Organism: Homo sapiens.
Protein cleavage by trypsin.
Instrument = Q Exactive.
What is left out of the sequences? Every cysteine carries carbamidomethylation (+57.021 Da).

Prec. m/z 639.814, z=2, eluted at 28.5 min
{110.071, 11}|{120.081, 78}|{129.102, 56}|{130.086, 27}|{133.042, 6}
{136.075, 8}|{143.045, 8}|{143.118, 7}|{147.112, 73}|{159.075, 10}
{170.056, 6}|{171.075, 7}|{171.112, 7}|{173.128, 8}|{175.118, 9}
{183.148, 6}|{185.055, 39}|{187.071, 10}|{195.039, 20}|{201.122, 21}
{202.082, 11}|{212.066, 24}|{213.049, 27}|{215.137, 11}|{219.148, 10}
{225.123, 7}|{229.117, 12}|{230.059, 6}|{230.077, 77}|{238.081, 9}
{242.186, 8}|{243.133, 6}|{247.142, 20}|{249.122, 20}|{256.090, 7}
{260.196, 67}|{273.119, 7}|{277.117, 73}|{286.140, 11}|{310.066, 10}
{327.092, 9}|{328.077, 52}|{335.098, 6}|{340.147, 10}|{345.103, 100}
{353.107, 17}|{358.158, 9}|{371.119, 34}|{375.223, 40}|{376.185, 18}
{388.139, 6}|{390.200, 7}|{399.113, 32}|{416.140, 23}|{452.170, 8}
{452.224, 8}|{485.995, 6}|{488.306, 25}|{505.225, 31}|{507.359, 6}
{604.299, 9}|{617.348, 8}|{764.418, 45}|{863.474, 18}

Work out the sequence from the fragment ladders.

A neutral mass of 1277.613 Da follows from the precursor at m/z 639.814 with charge 2+.

y series, read from the C-terminus, starting from water plus a proton (19.018):
y1 147.112: +128.094 = K
y2 260.196: +113.084 = L/I
y3 375.223: +115.027 = D
y4 488.306: +113.083 = L/I
y5 617.348: +129.042 = E
y6 764.418: +147.070 = F
From the last y ion up to MH+: 514.20 = unidentified residues

The b ladder begins at 1.007 (a proton) and is read from the N-terminus:
b2 230.077: +229.070 = tentatively D + N, order unknown
b3 345.103: +115.026 = D
b4 416.140: +71.037 = A

The complement of y 764.418 lies 99.07 from b 416.140: V

Putting the steps together: [229.070]DAVFELDLK. This is not a full sequence. I and L are not distinguished.

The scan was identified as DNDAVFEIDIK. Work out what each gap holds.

- DN: calculated 229.070, observed 229.070
Peptide mass: 1277.614 Da (calculated).

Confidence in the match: 99%
Peak labels: 120.081 imm. F; 129.102 y1-H2O; 130.086 y1-NH3; 143.118 AV-CO internal; 147.112 y1; 159.075 DA-CO internal; 171.112 AV internal; 187.071 DA internal; 201.122 ID-CO internal; 202.082 a2; 212.066 b2-H2O; 213.049 b2-NH3; 215.137 EI-CO internal; 219.148 VF-CO internal; 225.123 EI-H2O internal; 229.117 ID internal; 230.077 b2; 242.186 y2-H2O; 243.133 EI internal; 247.142 VF internal; 249.122 FE-CO internal; 260.196 y2; 277.117 FE internal; 286.140 DAV internal; 327.092 b3-H2O; 328.077 b3-NH3; 340.147 EID-H2O internal; 345.103 b3; 358.158 EID internal; 375.223 y3; 376.185 VFE internal; 390.200 FEI internal; 399.113 b4-NH3; 416.140 b4; 488.306 y4; 505.225 FEID internal; 617.348 y5; 764.418 y6